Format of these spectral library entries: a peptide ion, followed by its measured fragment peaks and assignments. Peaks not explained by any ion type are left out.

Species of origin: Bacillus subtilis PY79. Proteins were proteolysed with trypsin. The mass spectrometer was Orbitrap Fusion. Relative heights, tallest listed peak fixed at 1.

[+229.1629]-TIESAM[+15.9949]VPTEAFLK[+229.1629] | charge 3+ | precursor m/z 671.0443
{120.081, 0.508} imm. F, {230.171, 0.738} tag ion
{376.277, 0.941} y1, {489.362, 0.478} y2
{636.431, 0.422} y3, {642.369, 0.279} b4-H2O
{660.379, 0.356} b4, {707.468, 0.328} y4
{713.404, 0.243} b5-H2O, {731.416, 1.000} b5
{814.454, 0.493} b6-CH4SO, {836.510, 0.170} y5
{878.452, 0.823} b6, {913.522, 0.130} b7-CH4SO
{937.559, 0.148} y6, {977.521, 0.294} b7
{1034.611, 0.355} y7
Assignment confidence: near certain

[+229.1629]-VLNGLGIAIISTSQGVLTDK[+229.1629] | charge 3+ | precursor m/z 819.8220
{230.171, 0.495} tag ion, {273.120, 0.080} SQG internal
{301.245, 0.058} a1, {329.240, 0.179} b1
{376.277, 0.945} y1, {442.324, 0.281} b2
{491.305, 0.470} y2, {592.353, 0.886} y3
{687.427, 0.078} y4-H2O, {705.437, 1.000} y4
{804.504, 0.245} y5, {861.527, 0.699} y6
{950.591, 0.065} b8-NH3, {972.560, 0.159} y7-NH3
{989.584, 0.145} y7, {1076.617, 0.218} y8
{1177.666, 0.105} y9, {1264.698, 0.166} y10
Assignment confidence: very likely